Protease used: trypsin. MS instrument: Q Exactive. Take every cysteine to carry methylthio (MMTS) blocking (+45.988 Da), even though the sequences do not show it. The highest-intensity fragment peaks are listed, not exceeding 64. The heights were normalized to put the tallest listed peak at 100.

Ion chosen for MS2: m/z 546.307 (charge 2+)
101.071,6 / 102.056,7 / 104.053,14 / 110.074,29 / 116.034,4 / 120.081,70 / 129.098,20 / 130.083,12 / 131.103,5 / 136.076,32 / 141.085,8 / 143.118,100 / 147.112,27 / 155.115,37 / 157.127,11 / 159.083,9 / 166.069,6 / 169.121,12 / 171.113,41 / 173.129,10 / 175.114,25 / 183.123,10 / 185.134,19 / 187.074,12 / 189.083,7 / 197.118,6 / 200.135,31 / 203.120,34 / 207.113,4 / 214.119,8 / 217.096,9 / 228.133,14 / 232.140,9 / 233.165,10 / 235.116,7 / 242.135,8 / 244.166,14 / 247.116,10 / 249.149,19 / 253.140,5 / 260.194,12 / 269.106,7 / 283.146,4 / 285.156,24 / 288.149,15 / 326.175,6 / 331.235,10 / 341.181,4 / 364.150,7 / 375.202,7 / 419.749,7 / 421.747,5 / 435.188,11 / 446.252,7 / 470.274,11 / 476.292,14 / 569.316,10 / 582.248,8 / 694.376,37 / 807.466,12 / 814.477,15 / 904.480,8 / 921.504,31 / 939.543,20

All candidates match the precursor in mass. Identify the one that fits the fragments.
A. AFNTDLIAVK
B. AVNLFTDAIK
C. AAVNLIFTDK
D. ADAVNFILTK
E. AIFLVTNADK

Option: B; peptide: AVNLFTDAIK. The number of matched b and y ions is 1 for A, 8 for B, 1 for C, 2 for D and 1 for E.

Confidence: high
Fragment matches:
120.081  imm F
143.118  a2+
147.112  y1+
171.113  b2+
260.194  y2+
285.156  b3+
331.235  y3+
364.150  internal FTD
375.202  internal NLF
435.188  internal FTDA
694.376  y6+
807.466  y7+
904.480  y8-NH3+
921.504  y8+